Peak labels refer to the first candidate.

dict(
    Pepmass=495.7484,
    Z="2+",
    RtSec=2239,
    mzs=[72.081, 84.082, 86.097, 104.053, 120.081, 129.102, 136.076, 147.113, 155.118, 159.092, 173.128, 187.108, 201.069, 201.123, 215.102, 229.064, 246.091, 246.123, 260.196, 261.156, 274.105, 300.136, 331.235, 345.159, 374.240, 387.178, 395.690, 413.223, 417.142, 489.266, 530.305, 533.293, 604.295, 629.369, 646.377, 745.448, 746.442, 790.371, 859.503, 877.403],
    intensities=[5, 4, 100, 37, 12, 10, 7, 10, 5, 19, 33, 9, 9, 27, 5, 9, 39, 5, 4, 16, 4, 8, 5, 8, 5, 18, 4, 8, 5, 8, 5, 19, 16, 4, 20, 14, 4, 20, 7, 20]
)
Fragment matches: y1 147.113 | y2 261.156 | y3 374.240 | y4 489.266 | y5 604.295 | y6 790.371 | y6 2+ 395.690 | y7 877.403 | b2 201.123 | y1-H2O 129.102 | y6-NH3 2+ 387.178 | a2 173.128 | internal WDD 417.142 | Imm-K-NH3 84.082 | Imm-L/I 86.097 | Imm-W 159.092
Ranking: {"LSWDDINK": "confident, 99%"}
Elemental formula: C44H67N11O15
Calculated mass: 989.4818 Da
Precursor mass error: +0.4 ppm
Matched intensity: 55%
Backbone bonds with an ion: 7 of 7
Protein match: Gamma-interferon-inducible lysosomal thiol reductase (PSYICH_LOCUS1047, A0A9P0CEF3)
Location: 135-142
Observed mass: 989.482 Da
Residues whose order the peaks leave open: none
Another precursor seems to contribute: MNVLSDALK (2+, m/z 495.77): b2 246.091 | y2 260.196 | y3 331.235 | b3 345.159 | y5 533.293 | y6 646.377 | y7 745.448

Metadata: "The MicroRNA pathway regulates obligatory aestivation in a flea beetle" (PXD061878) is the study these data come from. The sample was sourced from Psylliodes chrysocephalus. Recorded for this sample: material: whole body, adult females (pool of 4). Proteins were subjected to digestion with trypsin. Mass spectrometer: Q Exactive. Fragmentation method: HCD.